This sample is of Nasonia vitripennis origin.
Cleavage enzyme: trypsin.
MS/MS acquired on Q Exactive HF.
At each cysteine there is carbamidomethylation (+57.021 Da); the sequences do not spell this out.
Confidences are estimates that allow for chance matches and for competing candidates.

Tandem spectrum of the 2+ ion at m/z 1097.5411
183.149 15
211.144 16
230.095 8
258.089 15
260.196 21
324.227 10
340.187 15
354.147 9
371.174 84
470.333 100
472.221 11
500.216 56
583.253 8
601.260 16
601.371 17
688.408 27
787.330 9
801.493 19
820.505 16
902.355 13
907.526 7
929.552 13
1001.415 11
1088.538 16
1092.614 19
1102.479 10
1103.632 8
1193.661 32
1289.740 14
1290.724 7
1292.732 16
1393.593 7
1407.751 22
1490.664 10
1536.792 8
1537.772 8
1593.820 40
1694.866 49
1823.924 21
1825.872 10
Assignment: CPLETGEDVTYQLSMPILK
Estimated probability: 99%
Other candidates: none close
Precursor error: -1.0 ppm | Matched intensity: 89% | Bonds covered: 15 of 18 | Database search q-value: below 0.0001 | Organism: Nasonia vitripennis
Annotated peaks:
183.149 15 internal-PL-CO
211.144 16 internal-PL
230.095 8 a2+
258.089 15 b2+
260.196 21 y2+
324.227 10 internal-PIL
340.187 15 internal-PLE
354.147 9 ?
371.174 84 b3+
470.333 100 y4+
472.221 11 a4+
500.216 56 b4+
583.253 8 b5-H2O+
601.260 16 b5+
601.371 17 y5+
688.408 27 y6+
787.330 9 b7+
801.493 19 y7+
820.505 16 ?
902.355 13 b8+
907.526 7 ?
929.552 13 y8+
1001.415 11 b9+
1088.538 16 precursor-H2O++
1092.614 19 y9+
1102.479 10 b10+
1103.632 8 ?
1193.661 32 y10+
1289.740 14 ?
1290.724 7 ?
1292.732 16 y11+
1393.593 7 b12+
1407.751 22 y12+
1490.664 10 ?
1536.792 8 y13+
1537.772 8 ?
1593.820 40 y14+
1694.866 49 y15+
1823.924 21 y16+
1825.872 10 ?